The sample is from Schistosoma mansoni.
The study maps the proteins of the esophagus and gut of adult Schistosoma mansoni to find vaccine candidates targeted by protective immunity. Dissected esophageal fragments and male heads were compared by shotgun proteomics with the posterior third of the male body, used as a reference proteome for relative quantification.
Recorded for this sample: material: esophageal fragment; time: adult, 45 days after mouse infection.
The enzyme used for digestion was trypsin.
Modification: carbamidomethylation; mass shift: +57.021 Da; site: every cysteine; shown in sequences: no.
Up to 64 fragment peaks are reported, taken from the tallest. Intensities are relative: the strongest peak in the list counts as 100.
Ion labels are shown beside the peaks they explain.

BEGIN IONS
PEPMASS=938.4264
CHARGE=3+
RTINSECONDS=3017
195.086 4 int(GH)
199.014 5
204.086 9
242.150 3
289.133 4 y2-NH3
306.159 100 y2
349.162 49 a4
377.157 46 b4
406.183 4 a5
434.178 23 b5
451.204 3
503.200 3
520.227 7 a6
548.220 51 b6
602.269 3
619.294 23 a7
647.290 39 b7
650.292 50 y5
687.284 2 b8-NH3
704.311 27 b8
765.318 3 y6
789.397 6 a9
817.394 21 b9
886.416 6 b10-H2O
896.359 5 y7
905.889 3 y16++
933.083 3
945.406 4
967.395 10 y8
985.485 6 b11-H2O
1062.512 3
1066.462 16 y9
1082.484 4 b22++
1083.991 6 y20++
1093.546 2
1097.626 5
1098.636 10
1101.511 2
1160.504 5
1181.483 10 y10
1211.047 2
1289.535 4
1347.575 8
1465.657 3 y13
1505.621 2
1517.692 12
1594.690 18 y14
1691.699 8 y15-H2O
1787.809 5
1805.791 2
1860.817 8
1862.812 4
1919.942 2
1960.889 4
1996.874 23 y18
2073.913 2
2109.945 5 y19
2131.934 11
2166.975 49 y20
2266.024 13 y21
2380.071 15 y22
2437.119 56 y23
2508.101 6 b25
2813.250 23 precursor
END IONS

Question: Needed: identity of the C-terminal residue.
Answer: Arginine, symbol R.

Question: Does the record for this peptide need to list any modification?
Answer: Yes, it has cyclisation to pyroglutamate on the N-terminus.

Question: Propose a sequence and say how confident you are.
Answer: [-17.0265]-QAGHGNVGISVTDEAGRDVAMDTQDMR
Confidence: very high, 99%
Other possibilities: none close

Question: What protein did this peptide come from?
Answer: Filamin (A0A5K4E8T7), residues 954 to 980 (other genes whose proteins hold it: 4).

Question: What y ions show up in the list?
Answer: y2, y5, y6, y7, y8, y9, y10, y13, y14, y16, y18, y19, y20, y21, y22 and y23.